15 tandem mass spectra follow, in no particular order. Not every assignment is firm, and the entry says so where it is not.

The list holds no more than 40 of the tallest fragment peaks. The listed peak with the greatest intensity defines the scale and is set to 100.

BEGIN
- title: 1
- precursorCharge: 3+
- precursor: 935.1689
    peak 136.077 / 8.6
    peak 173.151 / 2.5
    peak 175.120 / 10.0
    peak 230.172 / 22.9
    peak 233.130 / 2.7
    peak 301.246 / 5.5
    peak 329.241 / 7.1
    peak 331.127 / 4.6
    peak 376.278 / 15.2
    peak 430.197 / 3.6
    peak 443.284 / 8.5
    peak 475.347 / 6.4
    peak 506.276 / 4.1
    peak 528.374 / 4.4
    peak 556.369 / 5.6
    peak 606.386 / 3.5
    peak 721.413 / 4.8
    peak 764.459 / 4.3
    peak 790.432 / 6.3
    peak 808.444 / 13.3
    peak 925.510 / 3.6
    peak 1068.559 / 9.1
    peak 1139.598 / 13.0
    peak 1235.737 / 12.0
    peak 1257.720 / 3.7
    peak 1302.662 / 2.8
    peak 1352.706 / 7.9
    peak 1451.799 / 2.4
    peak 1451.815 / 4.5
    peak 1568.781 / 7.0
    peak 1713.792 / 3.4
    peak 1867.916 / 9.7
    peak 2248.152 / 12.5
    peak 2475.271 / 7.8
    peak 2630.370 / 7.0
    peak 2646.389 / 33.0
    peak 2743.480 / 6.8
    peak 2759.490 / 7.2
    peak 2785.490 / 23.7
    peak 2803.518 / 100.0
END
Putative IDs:
1. (tmt)-VNIPSQVTFDTDSATIK(tmt)PSFR + a sodium ion in place of a proton (+21.982 Da) (site open)	0.40
Fragment assignments: y1 +R = 175.12 | y4 +PSF = 506.28 | y9 = 1235.74 | y11 +TD = 1451.80 | y18 = 2248.15 | y20 +NI = 2475.27 | b1 +(tmt)-V = 329.24 | b2 +N = 443.28 | b3 +I = 556.37 | b10 = 1352.71 | b12 +TD = 1568.78 | a1 = 301.25 | a3 = 528.37 | precursor = 2803.52 | cleaved tag = 230.17

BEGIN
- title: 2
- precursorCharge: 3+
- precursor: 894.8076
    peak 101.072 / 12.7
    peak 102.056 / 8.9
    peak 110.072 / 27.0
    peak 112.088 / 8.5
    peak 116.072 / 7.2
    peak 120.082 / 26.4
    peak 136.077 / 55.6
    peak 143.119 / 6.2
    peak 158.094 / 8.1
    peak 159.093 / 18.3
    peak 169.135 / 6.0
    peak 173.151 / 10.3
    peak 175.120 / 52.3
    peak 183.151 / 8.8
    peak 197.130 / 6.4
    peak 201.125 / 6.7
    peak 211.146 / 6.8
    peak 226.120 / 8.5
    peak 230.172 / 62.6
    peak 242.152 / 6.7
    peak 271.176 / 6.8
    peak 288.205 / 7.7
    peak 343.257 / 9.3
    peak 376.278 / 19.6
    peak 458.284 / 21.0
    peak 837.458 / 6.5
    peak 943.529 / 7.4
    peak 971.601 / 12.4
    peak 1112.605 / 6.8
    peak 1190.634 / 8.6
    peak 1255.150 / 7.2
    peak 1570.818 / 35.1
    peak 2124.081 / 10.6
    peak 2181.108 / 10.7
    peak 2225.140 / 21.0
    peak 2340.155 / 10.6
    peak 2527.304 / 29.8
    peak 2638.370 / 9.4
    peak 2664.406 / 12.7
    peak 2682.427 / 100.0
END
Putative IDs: none found

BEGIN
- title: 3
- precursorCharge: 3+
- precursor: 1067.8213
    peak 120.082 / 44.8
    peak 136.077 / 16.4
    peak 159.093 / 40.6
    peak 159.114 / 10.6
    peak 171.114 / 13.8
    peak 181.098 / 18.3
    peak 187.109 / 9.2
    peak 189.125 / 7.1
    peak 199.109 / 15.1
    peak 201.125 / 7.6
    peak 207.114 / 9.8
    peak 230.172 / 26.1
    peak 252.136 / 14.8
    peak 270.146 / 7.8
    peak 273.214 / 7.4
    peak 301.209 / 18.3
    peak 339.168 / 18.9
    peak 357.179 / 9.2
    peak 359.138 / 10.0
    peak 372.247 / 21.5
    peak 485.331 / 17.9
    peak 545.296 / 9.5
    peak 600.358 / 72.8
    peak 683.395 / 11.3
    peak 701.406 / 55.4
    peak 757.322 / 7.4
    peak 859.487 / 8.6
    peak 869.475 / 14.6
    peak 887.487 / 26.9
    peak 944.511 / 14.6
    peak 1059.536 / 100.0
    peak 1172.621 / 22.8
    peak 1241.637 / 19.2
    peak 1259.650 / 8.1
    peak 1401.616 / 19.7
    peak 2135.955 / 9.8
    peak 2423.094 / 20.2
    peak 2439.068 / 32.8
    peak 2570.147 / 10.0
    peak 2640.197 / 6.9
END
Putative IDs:
1. (tmt)-AALDTWGDISFNYTPTDTSDFAPTASVA and a potassium ion in place of a proton (+37.956 Da), position not fixed by the fragments	0.90
Fragment assignments: y2 +VA = 189.13 | y6 = 545.30 | b1 +(tmt)-A = 301.21 | b2 +A = 372.25 | b3 +L = 485.33 | b4 +D = 600.36 | b5 +T = 701.41 | b6 +W = 887.49 | b7 +G = 944.51 | b8 +D = 1059.54 | b9 +I = 1172.62 | b10 +S = 1259.65 | b17 = 2135.96 | b20 +TSD = 2439.07 | y2-18 = 171.11 | b5-18 = 683.40 | b6-18 = 869.48 | b10-18 = 1241.64 | a1 = 273.21 | a6 = 859.49 | internal SV-28 = 159.11 | internal TP-18 = 181.10 | internal SV = 187.11 | internal TP = 199.11 | internal IS = 201.13 | internal APT-18 = 252.14 | internal APT = 270.15 | internal PTAS = 357.18 | internal WGD = 359.14 | immonium F = 120.08 | immonium Y = 136.08 | immonium W = 159.09 | cleaved tag = 230.17

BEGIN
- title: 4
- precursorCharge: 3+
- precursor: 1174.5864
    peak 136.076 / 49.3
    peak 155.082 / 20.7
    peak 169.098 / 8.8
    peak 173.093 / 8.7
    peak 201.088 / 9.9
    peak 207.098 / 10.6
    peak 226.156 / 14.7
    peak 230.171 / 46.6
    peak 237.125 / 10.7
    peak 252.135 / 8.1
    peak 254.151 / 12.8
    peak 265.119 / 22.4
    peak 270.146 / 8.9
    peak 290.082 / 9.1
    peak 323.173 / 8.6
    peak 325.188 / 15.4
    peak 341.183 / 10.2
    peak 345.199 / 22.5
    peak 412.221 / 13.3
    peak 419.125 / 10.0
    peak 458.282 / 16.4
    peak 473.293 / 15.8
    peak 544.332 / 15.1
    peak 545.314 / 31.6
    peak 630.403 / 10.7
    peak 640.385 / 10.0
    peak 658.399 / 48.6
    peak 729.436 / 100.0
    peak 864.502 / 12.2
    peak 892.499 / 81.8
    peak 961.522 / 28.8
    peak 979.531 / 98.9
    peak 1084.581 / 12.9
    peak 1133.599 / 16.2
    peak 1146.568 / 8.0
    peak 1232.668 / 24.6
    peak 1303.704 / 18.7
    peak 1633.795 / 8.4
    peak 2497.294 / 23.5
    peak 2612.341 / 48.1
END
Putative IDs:
1. (tmt)-DLSLAYSPGVAYAC(cam)EEIAK(tmt)DPATAAEYTS	0.90
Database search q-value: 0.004; Organism: Cupriavidus necator
Fragment assignments: y2 +TS = 207.10 | b1 +(tmt)-D = 345.20 | b2 +L = 458.28 | b3 +S = 545.31 | b4 +L = 658.40 | b5 +A = 729.44 | b6 +Y = 892.50 | b7 +S = 979.53 | b9 +PG = 1133.60 | b10 +V = 1232.67 | b11 +A = 1303.70 | b19 = 2497.29 | b20 +D = 2612.34 | b4-18 = 640.39 | b7-18 = 961.52 | a4 = 630.40 | a6 = 864.50 | internal PG = 155.08 | internal PA = 169.10 | internal AT = 173.09 | internal AE = 201.09 | internal YT-28 = 237.13 | internal PAT-18 = 252.14 | internal PGV = 254.15 | internal YT = 265.12 | internal PAT = 270.15 | internal C(cam)E = 290.08 | internal PGVA = 325.19 | internal SPGV = 341.18 | internal PATAA = 412.22 | internal C(cam)EE = 419.13 | internal K(tmt)D = 473.29 | internal AK(tmt)D = 544.33 | immonium Y = 136.08 | cleaved tag = 230.17

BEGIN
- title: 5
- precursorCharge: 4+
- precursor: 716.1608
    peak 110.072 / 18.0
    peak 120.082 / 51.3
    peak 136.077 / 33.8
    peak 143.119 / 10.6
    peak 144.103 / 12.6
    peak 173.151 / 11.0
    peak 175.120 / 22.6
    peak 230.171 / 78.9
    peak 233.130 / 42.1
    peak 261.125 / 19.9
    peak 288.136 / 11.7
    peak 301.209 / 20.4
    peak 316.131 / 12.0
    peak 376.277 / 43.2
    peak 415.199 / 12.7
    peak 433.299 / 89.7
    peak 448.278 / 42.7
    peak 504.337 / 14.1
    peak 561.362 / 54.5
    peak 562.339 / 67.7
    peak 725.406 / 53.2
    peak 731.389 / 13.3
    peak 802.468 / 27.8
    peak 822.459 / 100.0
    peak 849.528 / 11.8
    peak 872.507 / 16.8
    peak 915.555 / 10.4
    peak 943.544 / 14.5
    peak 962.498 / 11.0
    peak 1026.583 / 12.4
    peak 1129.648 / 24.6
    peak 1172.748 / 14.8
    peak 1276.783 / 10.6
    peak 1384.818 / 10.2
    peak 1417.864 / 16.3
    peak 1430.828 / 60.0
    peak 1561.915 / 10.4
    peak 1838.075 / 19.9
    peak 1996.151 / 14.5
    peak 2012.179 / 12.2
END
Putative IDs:
1. AFLPGSLVDVRPIK(tmt)DTTPYEGK(tmt)	0.90
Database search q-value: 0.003; Organism: Cupriavidus necator
Fragment assignments: y1 +K(tmt) = 376.28 | y2 +G = 433.30 | y3 +E = 562.34 | y4 +Y = 725.41 | y5 +P = 822.46 | b15 = 1838.08 | internal PY-28 = 233.13 | internal PY = 261.13 | immonium F = 120.08 | immonium Y = 136.08 | cleaved tag = 230.17

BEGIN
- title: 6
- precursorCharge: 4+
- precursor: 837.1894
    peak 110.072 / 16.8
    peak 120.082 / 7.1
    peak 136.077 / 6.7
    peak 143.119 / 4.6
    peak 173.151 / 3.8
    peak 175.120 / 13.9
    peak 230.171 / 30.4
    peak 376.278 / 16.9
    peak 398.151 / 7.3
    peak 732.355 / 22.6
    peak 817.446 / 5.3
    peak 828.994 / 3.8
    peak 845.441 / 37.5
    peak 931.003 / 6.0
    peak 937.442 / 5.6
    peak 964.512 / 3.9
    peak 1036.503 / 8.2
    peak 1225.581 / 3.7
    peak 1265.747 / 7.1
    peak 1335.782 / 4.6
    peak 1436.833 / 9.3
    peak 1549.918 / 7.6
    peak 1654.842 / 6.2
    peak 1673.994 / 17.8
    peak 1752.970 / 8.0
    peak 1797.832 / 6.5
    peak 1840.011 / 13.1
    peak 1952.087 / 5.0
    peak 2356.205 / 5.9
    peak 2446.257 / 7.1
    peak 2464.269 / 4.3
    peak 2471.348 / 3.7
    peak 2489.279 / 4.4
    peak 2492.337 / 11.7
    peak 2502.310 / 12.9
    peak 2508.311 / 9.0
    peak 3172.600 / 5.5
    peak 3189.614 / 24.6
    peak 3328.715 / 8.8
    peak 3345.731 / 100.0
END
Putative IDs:
1. (tmt)-NLC(cam)NIPC(cam)SALLSSDITASVNC(cam)AK(tmt)K(tmt) and a sodium ion in place of a proton (+21.982 Da), position not fixed by the fragments	0.40
Fragment assignments: y1 +K(tmt) = 376.28 | y8 = 1335.78 | y9 +T = 1436.83 | y10 +I = 1549.92 | y13^2 +SSD(na) = 931.00 | y19 = 2502.31 | cleaved tag = 230.17

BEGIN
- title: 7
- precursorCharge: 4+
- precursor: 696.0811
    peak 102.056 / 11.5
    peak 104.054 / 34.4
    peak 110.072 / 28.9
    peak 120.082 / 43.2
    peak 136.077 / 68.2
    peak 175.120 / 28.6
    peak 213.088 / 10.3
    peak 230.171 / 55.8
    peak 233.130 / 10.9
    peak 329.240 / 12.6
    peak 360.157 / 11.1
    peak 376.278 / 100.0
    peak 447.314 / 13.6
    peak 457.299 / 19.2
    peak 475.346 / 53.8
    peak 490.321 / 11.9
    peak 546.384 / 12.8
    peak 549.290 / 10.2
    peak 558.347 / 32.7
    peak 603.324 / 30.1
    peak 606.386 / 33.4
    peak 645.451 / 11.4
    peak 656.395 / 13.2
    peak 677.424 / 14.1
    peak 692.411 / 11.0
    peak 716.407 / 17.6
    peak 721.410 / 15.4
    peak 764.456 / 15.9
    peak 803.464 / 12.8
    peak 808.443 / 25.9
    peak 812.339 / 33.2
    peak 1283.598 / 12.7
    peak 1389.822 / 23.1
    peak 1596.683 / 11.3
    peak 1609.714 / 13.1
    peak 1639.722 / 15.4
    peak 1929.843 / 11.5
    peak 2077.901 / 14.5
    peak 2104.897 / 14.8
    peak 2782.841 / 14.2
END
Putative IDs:
1. (tmt)-VQTYSPYAYDGATAMMSAMVK(tmt), carrying a calcium ion in place of two protons (+37.947 Da) at an undetermined site	0.90
Organism: Cupriavidus necator
Fragment assignments: y1 +K(tmt) = 376.28 | y2 +V = 475.35 | y3 +M = 606.39 | y4 +A = 677.42 | y5 +S = 764.46 | y8^2 +AMM = 549.29 | b1 +(tmt)-V = 329.24 | b2 +Q = 457.30 | b3 +T = 558.35 | b4 +Y = 721.41 | b5 +S = 808.44 | b17 = 2104.90 | immonium M = 104.05 | immonium Y = 136.08 | cleaved tag = 230.17

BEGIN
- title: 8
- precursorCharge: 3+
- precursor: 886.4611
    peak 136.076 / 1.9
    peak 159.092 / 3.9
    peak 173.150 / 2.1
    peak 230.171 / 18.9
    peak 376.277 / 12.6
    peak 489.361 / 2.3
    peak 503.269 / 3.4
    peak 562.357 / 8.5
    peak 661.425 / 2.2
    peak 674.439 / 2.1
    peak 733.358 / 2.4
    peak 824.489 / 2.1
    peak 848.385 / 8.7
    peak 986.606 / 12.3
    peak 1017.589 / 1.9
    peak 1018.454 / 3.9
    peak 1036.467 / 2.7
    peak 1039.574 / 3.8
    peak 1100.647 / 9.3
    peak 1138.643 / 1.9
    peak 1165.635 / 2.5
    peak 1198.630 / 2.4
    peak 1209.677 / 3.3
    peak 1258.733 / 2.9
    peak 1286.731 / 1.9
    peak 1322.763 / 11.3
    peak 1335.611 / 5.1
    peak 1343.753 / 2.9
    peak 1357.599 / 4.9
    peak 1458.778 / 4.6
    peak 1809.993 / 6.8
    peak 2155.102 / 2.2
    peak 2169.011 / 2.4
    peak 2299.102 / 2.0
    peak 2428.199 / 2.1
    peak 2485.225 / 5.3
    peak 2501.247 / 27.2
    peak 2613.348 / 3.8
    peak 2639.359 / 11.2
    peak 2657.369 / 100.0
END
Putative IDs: none found

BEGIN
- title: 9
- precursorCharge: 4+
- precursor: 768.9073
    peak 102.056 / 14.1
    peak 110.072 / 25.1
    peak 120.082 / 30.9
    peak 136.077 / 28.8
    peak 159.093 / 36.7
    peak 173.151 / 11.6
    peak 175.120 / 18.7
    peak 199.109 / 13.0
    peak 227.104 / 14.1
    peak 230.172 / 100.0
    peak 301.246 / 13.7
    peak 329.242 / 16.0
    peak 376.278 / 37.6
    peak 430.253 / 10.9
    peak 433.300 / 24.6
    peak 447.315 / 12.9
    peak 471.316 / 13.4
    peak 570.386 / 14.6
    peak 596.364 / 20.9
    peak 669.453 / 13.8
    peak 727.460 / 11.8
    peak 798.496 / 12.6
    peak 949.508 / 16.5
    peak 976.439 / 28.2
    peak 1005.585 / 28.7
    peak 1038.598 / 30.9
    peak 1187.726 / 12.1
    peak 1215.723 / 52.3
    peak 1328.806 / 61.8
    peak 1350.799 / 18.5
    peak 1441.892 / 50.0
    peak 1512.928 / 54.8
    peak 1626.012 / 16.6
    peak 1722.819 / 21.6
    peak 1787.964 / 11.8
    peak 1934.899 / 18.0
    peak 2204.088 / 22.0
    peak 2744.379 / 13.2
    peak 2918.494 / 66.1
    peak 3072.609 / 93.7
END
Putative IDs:
1. (tmt)-VAAVVAELRPDGSYEVIGMGQSESK(tmt) plus a sodium ion in place of a proton (+21.982 Da), site not determined	0.40
Fragment assignments: y1 +K(tmt) = 376.28 | y14 = 1722.82 | y16 +PD = 1934.90 | y18 +LR = 2204.09 | y24 = 2744.38 | b1 +(tmt)-V = 329.24 | b3 +AA = 471.32 | b4 +V = 570.39 | b5 +V = 669.45 | b11 = 1350.80 | a1 = 301.25 | precursor = 3072.61 | immonium E = 102.06 | immonium Y = 136.08 | cleaved tag = 230.17

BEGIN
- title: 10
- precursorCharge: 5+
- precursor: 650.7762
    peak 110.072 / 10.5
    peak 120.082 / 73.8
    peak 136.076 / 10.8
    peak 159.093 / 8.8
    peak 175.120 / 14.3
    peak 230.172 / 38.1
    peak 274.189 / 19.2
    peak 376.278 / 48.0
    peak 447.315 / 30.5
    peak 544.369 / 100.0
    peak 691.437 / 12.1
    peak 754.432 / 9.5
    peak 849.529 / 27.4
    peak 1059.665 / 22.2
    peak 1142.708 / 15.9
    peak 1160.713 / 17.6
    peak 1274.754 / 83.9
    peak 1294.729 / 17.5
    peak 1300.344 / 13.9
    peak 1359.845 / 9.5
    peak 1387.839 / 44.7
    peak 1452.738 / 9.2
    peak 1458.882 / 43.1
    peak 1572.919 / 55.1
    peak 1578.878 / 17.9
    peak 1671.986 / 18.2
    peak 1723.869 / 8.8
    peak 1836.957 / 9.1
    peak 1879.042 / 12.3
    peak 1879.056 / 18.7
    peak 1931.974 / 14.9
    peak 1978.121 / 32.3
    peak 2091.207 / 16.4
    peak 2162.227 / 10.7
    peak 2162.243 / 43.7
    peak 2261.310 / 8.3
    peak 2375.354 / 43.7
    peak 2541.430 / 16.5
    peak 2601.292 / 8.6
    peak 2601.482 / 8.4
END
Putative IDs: unidentified

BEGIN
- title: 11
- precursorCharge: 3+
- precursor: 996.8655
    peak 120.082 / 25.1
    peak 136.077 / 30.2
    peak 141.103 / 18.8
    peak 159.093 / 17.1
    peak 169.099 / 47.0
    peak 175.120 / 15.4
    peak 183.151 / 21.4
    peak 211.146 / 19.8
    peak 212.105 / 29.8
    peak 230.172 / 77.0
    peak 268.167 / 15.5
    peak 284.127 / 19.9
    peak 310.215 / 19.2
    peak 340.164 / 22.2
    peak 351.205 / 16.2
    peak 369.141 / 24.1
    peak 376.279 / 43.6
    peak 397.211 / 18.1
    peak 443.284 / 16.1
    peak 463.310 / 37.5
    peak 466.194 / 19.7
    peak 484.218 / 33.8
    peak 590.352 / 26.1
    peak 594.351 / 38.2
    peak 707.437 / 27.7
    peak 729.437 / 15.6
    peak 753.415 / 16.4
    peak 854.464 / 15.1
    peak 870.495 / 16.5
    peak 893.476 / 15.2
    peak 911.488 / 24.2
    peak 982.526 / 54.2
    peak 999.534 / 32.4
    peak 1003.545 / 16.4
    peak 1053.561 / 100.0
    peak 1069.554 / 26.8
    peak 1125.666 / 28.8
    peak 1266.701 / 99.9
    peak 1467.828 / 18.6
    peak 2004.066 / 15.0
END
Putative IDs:
1. (tmt)-NVFYTGAAP(ox)NQQAIPAVEYLMSK(tmt) via the M+2 peak	0.99
Fragment assignments: y1 +K(tmt) = 376.28 | y2 +S = 463.31 | y3 +M = 594.35 | y4 +L = 707.44 | y5 +Y = 870.50 | y6 +E = 999.53 | y9 +PAV = 1266.70 | b2 +(tmt)-NV = 443.28 | b3 +F = 590.35 | b4 +Y = 753.42 | b5 +T = 854.46 | b6 +G = 911.49 | b7 +A = 982.53 | b8 +A = 1053.56 | b6-18 = 893.48 | internal PA-28 = 141.10 | internal PA = 169.10 | internal IP-28 = 183.15 | internal IP = 211.15 | internal PAV = 268.17 | internal PAVE = 397.21 | internal P(ox)NQQ = 484.22 | immonium F = 120.08 | immonium Y = 136.08 | cleaved tag = 230.17

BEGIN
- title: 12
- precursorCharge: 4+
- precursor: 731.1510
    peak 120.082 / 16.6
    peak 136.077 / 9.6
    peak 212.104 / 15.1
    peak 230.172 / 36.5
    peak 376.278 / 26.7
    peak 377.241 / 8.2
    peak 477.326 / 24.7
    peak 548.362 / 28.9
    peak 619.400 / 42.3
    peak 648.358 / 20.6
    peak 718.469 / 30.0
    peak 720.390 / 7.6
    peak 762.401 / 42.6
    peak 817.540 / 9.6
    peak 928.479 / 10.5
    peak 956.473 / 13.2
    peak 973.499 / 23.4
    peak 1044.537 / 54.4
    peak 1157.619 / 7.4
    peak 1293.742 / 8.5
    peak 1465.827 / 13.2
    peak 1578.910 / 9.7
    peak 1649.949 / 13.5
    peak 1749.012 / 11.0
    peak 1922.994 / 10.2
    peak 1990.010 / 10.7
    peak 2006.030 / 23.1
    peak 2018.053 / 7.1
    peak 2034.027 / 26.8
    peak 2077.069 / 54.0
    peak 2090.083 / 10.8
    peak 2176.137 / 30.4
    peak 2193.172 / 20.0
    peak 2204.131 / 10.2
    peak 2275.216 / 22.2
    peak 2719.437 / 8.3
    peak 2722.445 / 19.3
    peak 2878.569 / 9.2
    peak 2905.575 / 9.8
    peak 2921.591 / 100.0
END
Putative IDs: no confident match

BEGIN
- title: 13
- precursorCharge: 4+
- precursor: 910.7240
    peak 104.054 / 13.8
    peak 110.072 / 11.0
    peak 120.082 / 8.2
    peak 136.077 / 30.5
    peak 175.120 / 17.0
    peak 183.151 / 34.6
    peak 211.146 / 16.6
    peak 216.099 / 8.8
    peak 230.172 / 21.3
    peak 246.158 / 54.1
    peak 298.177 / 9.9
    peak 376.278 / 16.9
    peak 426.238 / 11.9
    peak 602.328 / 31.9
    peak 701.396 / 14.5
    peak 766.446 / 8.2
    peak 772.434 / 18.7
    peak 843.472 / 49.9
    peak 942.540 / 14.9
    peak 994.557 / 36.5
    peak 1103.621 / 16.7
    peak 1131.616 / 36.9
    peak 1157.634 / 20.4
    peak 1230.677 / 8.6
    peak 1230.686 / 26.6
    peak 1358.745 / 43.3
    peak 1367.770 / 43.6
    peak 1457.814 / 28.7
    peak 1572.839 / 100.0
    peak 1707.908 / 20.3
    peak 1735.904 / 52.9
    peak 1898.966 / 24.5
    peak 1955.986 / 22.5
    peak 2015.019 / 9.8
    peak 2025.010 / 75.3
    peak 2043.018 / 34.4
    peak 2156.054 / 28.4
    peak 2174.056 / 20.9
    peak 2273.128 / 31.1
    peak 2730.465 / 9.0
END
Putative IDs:
1. (tmt)-AH(cam)TGLLDHVQVDYYGSMVPISQVAAVGLADAR	0.70
Fragment assignments: y1 +R = 175.12 | y2 +A = 246.16 | y6 = 602.33 | y7 +V = 701.40 | y8 +A = 772.43 | y9 +A = 843.47 | y10 +V = 942.54 | y12 +SQ = 1157.63 | y14 +PI = 1367.77 | b5 = 766.45 | b7 +LD = 994.56 | b8 +H = 1131.62 | b9 +V = 1230.68 | b10 +Q = 1358.75 | b11 +V = 1457.81 | b12 +D = 1572.84 | b13 +Y = 1735.90 | b14 +Y = 1898.97 | b15 +G = 1955.99 | b16 +S = 2043.02 | b17 +M = 2174.06 | b18 +V = 2273.13 | b16-18 = 2025.01 | b17-18 = 2156.05 | a8 = 1103.62 | a13 = 1707.91 | a16 = 2015.02 | internal PI-28 = 183.15 | internal PI = 211.15 | internal SQ = 216.10 | internal PIS = 298.18 | internal PISQ = 426.24 | immonium M = 104.05 | immonium H = 110.07 | immonium Y = 136.08 | cleaved tag = 230.17

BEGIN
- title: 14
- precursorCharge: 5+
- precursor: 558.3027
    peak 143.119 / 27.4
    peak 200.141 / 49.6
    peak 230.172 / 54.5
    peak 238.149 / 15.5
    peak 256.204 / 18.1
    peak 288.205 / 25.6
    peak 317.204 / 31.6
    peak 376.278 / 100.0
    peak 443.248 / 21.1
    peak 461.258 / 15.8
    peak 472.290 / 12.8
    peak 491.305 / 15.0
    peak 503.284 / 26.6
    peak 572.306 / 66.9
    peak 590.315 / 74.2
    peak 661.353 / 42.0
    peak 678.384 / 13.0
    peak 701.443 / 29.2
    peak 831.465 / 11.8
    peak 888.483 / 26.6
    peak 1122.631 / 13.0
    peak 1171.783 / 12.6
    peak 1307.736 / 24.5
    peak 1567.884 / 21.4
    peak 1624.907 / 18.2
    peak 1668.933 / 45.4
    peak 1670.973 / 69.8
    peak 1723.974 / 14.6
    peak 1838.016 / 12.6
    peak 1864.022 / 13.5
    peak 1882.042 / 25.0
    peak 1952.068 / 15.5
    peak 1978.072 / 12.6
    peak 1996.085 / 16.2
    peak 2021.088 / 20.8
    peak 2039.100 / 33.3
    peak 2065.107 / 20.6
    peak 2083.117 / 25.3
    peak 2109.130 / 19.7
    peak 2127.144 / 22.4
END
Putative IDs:
1. (tmt)-SWSASGTNVTGVSDK(tmt)LPLDK(tmt) with a calcium ion in place of two protons (+37.947 Da) (unlocalised)	0.90
Organism: Cupriavidus necator
Fragment assignments: y1 +K(tmt) = 376.28 | y2 +D = 491.31 | y4 +PL = 701.44 | y6 +K(tmt)L = 1171.78 | y10 = 1567.88 | y11 +T = 1668.93 | y13 +NV = 1882.04 | y16 +SGT = 2127.14 | b1 +(tmt)-S = 317.20 | b2 +W = 503.28 | b3 +S = 590.32 | b4 +A = 661.35 | y7-17 = 1307.74 | y13-18 = 1864.02 | y16-18 = 2109.13 | b3-18 = 572.31 | cleaved tag = 230.17

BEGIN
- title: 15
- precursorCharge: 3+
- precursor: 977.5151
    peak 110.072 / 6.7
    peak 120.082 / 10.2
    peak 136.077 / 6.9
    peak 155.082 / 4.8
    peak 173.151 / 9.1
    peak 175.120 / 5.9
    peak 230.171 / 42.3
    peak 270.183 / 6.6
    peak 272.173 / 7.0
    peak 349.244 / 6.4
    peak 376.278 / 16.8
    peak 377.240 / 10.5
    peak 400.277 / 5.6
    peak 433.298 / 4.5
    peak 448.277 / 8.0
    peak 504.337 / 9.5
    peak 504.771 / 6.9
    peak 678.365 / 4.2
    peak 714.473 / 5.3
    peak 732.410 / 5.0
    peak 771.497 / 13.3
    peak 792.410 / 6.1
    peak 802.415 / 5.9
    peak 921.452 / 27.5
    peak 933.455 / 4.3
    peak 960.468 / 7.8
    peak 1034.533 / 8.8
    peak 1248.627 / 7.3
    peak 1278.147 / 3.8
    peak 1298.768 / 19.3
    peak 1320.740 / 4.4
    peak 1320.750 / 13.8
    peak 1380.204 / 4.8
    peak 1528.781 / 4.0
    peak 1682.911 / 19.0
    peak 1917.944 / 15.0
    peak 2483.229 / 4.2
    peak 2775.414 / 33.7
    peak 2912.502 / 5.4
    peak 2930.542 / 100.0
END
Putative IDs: unknown

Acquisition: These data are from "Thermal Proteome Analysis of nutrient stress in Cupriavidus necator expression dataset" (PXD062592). The material is from Cupriavidus necator H16. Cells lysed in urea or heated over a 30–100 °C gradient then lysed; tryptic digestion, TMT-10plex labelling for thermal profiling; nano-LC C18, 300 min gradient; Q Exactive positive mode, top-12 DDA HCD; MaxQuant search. enzyme=trypsin. Tandem mass spectra were obtained on Q Exactive. These are deconvoluted peaks, so an ion of higher charge, the precursor included, can appear at its 1+ m/z.